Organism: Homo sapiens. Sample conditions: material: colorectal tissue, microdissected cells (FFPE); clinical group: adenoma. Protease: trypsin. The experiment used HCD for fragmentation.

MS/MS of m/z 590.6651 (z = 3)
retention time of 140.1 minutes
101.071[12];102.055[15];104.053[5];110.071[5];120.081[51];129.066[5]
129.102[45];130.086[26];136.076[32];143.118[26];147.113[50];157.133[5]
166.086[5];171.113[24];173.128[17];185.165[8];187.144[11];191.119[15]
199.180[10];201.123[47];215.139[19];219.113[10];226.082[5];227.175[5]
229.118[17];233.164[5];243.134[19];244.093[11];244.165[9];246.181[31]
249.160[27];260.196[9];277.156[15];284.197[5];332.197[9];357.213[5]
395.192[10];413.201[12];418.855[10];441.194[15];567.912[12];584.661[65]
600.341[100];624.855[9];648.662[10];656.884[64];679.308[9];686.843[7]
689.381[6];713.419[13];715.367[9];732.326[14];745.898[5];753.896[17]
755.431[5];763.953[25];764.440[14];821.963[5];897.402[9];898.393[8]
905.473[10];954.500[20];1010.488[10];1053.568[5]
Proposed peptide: QDTLIGLRQQLEEVK
Confidence: 85%
Alternatives: something else (confidence 15%)
Backbone bonds with an ion: 6 of 14
Source protein: RUN and FYVE domain-containing protein 2 (RUFY2, Q8WXA3)
Species: Homo sapiens
Observed mass: 1768.973 Da
Fragment matches:
101.071  a1
102.055  imm. E
129.102  y1-H2O
130.086  y1-NH3
143.118  internal-IG-CO
147.113  y1
171.113  internal-IG
187.144  internal-TL-CO
199.180  internal-LI-CO
201.123  internal-EV-CO
215.139  internal-TL
226.082  b2-H2O
227.175  internal-LI
229.118  internal-EV
243.134  internal-LE
244.093  b2
246.181  y2
284.197  internal-LIG
357.213  y3-H2O
441.194  b4-NH3
584.661  parent-H2O+++
600.341  y10++
624.855  b11-H2O++
656.884  y11++
689.381  b12-H2O++
713.419  y12++
753.896  b13-H2O++
755.431  y13-NH3++
763.953  y13++